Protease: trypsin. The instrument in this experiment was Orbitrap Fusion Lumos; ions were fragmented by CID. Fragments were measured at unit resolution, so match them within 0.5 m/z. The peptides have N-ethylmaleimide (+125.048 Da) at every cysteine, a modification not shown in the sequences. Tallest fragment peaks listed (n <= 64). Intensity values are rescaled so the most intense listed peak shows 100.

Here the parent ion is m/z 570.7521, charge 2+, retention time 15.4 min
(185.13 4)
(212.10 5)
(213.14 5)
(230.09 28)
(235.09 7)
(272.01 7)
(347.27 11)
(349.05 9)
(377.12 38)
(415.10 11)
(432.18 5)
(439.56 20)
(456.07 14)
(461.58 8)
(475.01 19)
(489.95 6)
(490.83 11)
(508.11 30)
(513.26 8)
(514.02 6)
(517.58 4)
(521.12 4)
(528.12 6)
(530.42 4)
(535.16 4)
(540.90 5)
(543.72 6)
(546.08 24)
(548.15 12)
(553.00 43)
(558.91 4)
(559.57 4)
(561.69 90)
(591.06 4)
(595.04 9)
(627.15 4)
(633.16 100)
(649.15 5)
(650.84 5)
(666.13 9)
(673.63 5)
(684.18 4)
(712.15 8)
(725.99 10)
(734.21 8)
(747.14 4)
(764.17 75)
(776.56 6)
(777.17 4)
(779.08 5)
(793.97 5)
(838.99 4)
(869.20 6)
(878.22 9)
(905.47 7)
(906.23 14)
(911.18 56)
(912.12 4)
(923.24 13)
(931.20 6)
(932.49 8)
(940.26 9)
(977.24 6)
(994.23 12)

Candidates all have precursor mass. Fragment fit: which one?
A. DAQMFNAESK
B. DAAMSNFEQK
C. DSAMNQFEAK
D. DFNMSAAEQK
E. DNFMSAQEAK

E, DNFMSAQEAK. Compare the matched b and y ions: 3 for A, 3 for B, 5 for C, 12 for D and 16 for E.

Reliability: firm
Peaks accounted for: b2 230.09 | y3 347.27 | a3 349.05 | b3 377.12 | y8^2+ 456.07 | y4 475.01 | b4-H2O 489.95 | b4-NH3 490.83 | b4 508.11 | y9^2+ 513.26 | y5-H2O 528.12 | y5 546.08 | precursor-H2O^2+ 561.69 | b5 595.04 | y6 633.16 | b6-NH3 649.15 | b6 666.13 | y7-NH3 747.14 | y7 764.17 | b7-NH3 777.17 | b8-NH3 906.23 | y8 911.18 | y8 isotope 912.12 | b8 923.24 | b9-NH3 977.24 | b9 994.23